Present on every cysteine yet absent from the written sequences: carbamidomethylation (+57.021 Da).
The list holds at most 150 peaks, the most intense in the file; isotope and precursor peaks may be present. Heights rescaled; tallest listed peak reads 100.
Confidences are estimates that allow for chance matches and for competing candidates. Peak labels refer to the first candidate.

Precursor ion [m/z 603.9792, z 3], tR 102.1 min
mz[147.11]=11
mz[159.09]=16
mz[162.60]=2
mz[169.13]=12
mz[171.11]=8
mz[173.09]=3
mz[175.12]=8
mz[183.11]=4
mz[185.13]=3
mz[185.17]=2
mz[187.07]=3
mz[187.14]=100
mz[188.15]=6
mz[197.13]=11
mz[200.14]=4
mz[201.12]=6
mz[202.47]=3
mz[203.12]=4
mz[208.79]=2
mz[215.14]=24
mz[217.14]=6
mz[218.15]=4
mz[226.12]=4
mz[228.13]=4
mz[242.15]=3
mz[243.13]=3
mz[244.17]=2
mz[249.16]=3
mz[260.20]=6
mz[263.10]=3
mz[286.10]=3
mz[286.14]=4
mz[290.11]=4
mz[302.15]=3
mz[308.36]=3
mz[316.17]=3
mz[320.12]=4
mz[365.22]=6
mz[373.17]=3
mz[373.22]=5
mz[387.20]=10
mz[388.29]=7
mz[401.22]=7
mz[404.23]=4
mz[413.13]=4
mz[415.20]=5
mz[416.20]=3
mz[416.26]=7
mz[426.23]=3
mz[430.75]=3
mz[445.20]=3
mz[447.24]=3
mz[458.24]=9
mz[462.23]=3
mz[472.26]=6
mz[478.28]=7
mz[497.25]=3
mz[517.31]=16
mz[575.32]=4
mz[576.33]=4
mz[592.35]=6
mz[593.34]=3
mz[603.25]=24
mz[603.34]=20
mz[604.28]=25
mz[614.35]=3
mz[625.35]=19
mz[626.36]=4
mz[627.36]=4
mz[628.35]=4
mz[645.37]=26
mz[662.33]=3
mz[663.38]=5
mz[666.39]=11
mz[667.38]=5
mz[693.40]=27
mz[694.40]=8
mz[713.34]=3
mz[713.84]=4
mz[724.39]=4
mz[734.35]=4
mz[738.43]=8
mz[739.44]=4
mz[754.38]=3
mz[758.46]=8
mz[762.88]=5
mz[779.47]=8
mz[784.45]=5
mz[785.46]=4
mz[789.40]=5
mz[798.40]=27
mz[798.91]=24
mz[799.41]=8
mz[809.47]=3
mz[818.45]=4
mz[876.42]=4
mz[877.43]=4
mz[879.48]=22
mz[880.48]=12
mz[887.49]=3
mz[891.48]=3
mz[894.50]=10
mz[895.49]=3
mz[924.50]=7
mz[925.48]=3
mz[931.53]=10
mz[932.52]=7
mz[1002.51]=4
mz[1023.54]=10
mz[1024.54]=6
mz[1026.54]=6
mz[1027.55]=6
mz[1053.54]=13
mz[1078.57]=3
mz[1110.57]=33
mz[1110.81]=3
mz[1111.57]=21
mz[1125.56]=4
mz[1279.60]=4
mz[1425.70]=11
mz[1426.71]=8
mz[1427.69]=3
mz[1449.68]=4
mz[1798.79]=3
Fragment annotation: 147.11 y1; 187.14 a2; 188.15 a2 iso1; 197.13 b2-H2O; 215.14 b2; 260.20 y2; 388.29 y3; 415.20 int(AVD[Dehydrated]F); 666.39 y5; 713.34 y12²⁺; 713.84 y12²⁺ iso1; 754.38 y13-NH3²⁺; 762.88 y13²⁺; 779.47 y6; 789.40 y14-H2O²⁺; 798.40 y14²⁺; 798.91 y14²⁺ iso1; 799.41 y14²⁺ iso2; 894.50 y7; 1023.54 y8; 1024.54 y8 iso1; 1110.57 y9; 1111.57 y9 iso1; 1425.70 y12; 1426.71 y12 iso1
Candidate peptides:
#1 TIAVD[Dehydrated]FASEDIYDKIK - probable, 85%
Molecular formula: C83H128N18O27
Intensity explained: 37%
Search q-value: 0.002
Taxon: Homo sapiens
Neutral mass: 1808.916 Da

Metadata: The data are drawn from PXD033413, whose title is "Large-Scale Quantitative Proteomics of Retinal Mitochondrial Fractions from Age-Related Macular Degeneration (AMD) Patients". The sample was sourced from Homo sapiens. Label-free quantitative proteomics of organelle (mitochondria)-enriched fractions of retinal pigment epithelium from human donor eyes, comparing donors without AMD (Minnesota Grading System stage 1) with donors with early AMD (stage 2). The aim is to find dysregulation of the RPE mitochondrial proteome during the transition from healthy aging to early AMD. The sample: material: retinal pigment epithelium, organelle-enriched fraction; clinical group: early AMD (Minnesota Grading System stage 2). Protease used: trypsin. The instrument used was Orbitrap Fusion Lumos.